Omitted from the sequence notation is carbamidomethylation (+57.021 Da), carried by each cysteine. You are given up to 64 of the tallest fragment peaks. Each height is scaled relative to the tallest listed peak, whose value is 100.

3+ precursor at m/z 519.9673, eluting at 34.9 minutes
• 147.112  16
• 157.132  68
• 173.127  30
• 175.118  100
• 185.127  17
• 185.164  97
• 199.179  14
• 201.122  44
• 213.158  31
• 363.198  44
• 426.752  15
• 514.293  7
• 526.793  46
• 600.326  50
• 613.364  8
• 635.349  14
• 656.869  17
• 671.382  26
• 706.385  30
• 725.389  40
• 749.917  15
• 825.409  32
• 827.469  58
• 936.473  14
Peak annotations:
175.118  y1
426.752  b7²⁺
514.293  p-NH3³⁺
526.793  b9²⁺
600.326  b10²⁺
635.349  y5
656.869  b11²⁺
706.385  y6
936.473  y8
Sequences that fit:
  RRPIVTEAEFLAR (secure, 99%)
PTMs: none
Chemical formula: C69H116N22O19
Calculated mass: 1556.8787 Da
Precursor error: +0.9 ppm
Matched intensity: 35%
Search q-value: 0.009
Observed mass: 1556.880 Da

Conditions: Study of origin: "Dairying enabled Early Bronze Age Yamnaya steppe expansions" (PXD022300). Ancient dental calculus from individuals of the western Eurasian steppe, from the Eneolithic to the Late Bronze Age, was analysed by shotgun palaeoproteomics. The aim was to detect dietary milk proteins and their animal source, and to test whether dairying began at the start of the Early Bronze Age. Each run is one individual's calculus extract. Digestion enzyme: trypsin. Instrument for these spectra: Q Exactive HF.